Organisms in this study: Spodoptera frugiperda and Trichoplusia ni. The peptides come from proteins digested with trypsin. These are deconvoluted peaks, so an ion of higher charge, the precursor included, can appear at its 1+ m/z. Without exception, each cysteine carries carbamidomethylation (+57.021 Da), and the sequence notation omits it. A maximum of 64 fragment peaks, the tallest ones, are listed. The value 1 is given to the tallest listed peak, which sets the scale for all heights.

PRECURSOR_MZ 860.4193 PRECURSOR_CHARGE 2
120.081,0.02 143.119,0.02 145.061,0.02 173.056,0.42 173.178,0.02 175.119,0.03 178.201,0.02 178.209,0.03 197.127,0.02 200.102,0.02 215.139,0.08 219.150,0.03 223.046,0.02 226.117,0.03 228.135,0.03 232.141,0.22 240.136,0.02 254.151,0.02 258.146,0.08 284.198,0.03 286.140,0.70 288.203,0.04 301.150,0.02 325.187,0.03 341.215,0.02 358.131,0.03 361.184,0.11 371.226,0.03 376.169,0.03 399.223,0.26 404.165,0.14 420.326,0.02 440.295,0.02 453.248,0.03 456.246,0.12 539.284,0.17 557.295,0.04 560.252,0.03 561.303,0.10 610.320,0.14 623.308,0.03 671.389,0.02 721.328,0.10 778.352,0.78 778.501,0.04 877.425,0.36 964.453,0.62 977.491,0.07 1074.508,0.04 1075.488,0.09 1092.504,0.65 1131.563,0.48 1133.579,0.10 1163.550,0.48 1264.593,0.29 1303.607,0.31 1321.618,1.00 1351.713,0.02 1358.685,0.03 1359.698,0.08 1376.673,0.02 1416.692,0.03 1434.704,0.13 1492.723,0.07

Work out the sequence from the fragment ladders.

The precursor ion at m/z 860.4193 carries charge 2+, so its neutral mass is 1718.824 Da.

Here is the y series, read from the C-terminus and starting from water plus a proton (19.018):
y1 175.119: +156.101 = R
y2 232.141: +57.022 = G
y3 361.184: +129.043 = E
y5 561.303: +200.119 = tentatively L/I + S, or T + V, order unknown
y6 721.328: +160.025 = C(+57.02)
y7 778.352: +57.024 = G
y8 877.425: +99.073 = V
y9 964.453: +87.028 = S
y10 1092.504: +128.051 = Q
y11 1163.550: +71.046 = A
y12 1264.593: +101.043 = T
y13 1321.618: +57.025 = G
y14 1434.704: +113.086 = L/I
Gap from the last y ion to MH+: 285.13 = tentatively E + R, order unknown

b series read N-terminus first; origin at a proton (1.007):
b 173.056: +172.049 = tentatively D + G, order unknown
b 286.140: +113.084 = L/I
b 399.223: +113.083 = L/I
b 456.246: +57.023 = G
b 557.295: +101.049 = T

These steps get as far as <172.049>LLGTAQSVGC<200.119>EGR, leaving the gaps open. Read L as L or I.

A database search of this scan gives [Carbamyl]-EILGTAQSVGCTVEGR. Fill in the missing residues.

172.049: [Carbamyl]-E, 172.048 by calculation
200.119: TV, 200.116 by calculation
Whole peptide: calculated 1718.826 Da, measured 1718.824.

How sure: fairly high
Explained peaks: a1 = 145.061 | b1 = 173.056 | y1 = 175.119 | internal AQ = 200.102 | y2 = 232.141 | a2 = 258.146 | internal ILG = 284.198 | b2 = 286.140 | internal TAQ = 301.150 | y3 = 361.184 | a3 = 371.226 | b3 = 399.223 | b4 = 456.246 | b5-H2O = 539.284 | b5 = 557.295 | y5 = 561.303 | b6-H2O = 610.320 | y6 = 721.328 | y7 = 778.352 | y8 = 877.425 | y9 = 964.453 | y10-H2O = 1074.508 | y10-NH3 = 1075.488 | y10 = 1092.504 | y11 = 1163.550 | y12 = 1264.593 | y13-H2O = 1303.607 | y13 = 1321.618 | y14-H2O = 1416.692 | y14 = 1434.704